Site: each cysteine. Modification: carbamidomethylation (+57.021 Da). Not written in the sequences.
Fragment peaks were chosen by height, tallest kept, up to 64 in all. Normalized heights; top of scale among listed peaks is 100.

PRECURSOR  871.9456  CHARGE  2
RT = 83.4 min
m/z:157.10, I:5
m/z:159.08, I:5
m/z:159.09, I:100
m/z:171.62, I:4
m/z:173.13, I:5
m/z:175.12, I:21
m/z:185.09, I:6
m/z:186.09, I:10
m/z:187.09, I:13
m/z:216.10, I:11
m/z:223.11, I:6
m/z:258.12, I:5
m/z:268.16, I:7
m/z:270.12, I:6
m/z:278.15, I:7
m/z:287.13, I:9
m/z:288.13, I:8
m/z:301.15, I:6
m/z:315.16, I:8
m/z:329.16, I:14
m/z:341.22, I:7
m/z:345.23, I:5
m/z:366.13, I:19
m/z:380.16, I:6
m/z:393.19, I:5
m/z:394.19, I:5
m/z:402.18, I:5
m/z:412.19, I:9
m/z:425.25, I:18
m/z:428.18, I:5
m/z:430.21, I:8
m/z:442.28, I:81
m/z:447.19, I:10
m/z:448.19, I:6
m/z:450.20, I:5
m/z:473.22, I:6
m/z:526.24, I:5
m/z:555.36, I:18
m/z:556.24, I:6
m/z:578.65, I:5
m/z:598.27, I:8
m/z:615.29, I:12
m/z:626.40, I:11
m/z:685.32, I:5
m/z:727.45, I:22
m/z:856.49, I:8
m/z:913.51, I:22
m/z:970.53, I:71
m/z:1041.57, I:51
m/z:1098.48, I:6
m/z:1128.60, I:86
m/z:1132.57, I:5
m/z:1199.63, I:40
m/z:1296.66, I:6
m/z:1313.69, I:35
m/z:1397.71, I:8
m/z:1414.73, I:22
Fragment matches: 175.12 y1, 345.23 y3, 442.28 y4, 555.36 y5, 626.40 y6, 727.45 y7, 856.49 y8, 913.51 y9, 970.53 y10, 1041.57 y11, 1128.60 y12, 1199.63 y13, 1313.69 y14, 1414.73 y15, 329.16 b3, 430.21 b4, 615.29 b6, 425.25 y4-NH3, 1296.66 y14-NH3, 1397.71 y15-NH3, 412.19 b4-H2O, 526.24 b5-H2O, 598.27 b6-NH3, 159.08 int(AS), 186.09 int(NA), 216.10 int(TN), 258.12 int(AW), 268.16 int(LPG), 287.13 int(TNA), 288.13 int(WT), 402.18 int(WTN), 473.22 int(AWTN), 159.09 immonium W
Call: AAWTNASAGGETALPGLR (very high)
Mods: none; Calculated monoisotopic mass: 1741.8747 Da; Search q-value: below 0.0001; From protein: D-amino-acid oxidase (thiO, Q1LS27); Location: 218-235; Taxon: Cupriavidus metallidurans; Measured neutral mass: 1741.877 Da

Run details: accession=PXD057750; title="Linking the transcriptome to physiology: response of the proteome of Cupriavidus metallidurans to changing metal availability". Source species: Cupriavidus metallidurans CH34. Enzyme: trypsin. The instrument was Orbitrap Exploris 480, and the fragmentation method was HCD.